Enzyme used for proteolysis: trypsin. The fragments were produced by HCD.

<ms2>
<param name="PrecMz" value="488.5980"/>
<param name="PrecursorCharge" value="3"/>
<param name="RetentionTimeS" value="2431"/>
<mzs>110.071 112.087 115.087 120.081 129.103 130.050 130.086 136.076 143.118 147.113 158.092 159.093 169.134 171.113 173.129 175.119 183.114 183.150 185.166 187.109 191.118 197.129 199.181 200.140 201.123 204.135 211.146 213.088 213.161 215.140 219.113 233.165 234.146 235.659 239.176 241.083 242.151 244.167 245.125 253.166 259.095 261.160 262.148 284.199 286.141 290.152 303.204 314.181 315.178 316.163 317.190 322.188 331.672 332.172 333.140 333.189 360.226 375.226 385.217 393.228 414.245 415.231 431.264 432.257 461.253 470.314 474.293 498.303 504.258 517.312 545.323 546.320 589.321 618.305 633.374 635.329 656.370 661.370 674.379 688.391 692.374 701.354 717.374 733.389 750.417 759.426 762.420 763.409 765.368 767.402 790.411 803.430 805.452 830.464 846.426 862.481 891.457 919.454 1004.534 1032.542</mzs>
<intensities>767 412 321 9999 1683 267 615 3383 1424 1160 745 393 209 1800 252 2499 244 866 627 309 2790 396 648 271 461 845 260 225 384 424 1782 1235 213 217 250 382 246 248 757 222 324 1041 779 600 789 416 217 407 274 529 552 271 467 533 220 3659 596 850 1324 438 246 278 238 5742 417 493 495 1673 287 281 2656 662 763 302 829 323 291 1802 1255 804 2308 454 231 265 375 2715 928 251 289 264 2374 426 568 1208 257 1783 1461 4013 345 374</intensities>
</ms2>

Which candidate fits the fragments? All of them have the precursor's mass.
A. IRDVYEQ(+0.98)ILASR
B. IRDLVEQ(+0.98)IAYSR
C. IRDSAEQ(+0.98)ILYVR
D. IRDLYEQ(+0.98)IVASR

Selected: D, IRDLYEQ(+0.98)IVASR.

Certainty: near certain
Peaks accounted for:
112.09  Imm-R-NH3
136.08  Imm-Y
158.09  y1-NH3
175.12  y1
245.13  y2-NH3
253.17  b2-NH3
262.15  y2
284.20  internal IVA
315.18  y3-H2O
316.16  y3-NH3
322.19  b5-H2O^2
333.19  y3
385.22  b3
414.25  y4-H2O
415.23  y4-NH3
432.26  y4
498.30  b4
633.37  a5
656.37  y6-H2O
661.37  b5
674.38  y6
762.42  a6
790.41  b6
803.43  y7
891.46  a7
919.45  b7
1032.54  b8